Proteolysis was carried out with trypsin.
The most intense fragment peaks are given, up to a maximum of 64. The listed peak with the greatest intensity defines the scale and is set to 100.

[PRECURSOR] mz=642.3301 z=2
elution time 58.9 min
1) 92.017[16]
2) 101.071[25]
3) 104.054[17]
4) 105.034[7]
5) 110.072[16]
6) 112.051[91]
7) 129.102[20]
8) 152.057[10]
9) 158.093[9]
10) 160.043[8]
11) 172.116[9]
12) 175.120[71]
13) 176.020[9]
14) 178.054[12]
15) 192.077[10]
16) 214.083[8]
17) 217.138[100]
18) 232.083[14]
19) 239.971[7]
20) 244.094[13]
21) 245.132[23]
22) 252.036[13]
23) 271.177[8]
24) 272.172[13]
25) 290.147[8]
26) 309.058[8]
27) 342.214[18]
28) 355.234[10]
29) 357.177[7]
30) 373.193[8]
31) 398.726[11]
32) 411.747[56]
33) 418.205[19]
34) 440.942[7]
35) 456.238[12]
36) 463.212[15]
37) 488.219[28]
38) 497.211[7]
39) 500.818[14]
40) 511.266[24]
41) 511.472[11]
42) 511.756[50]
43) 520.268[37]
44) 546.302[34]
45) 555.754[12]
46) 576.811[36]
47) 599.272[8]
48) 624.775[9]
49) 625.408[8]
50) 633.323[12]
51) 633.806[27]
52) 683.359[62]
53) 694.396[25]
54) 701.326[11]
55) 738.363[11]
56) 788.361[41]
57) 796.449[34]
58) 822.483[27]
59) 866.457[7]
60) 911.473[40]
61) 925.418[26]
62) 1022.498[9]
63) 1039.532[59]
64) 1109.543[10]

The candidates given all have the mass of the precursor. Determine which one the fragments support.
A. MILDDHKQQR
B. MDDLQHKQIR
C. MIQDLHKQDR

Answer: C
Matching the b and y ions to the spectrum gives 6 for A, 3 for B and 18 for C.

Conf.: near certain, 99%
Ions assigned: 175.120 is y1; 290.147 is y2; 418.205 is y3; 546.302 is y4; 683.359 is y5; 796.449 is y6; 398.726 is y6^2+; 911.473 is y7; 456.238 is y7^2+; 1039.532 is y8; 520.268 is y8^2+; 576.811 is y9^2+; 245.132 is b2; 373.193 is b3; 488.219 is b4; 738.363 is b6; 866.457 is b7; 1109.543 is b9; 158.093 is y1-NH3; 1022.498 is y8-NH3; 511.266 is y8-H2O^2+; 511.756 is y8-NH3^2+; 217.138 is a2; 633.323 is parent-H2O^2+; 244.094 is int(QD); 357.177 is int(IQD); 101.071 is imm Q; 104.054 is imm M; 110.072 is imm H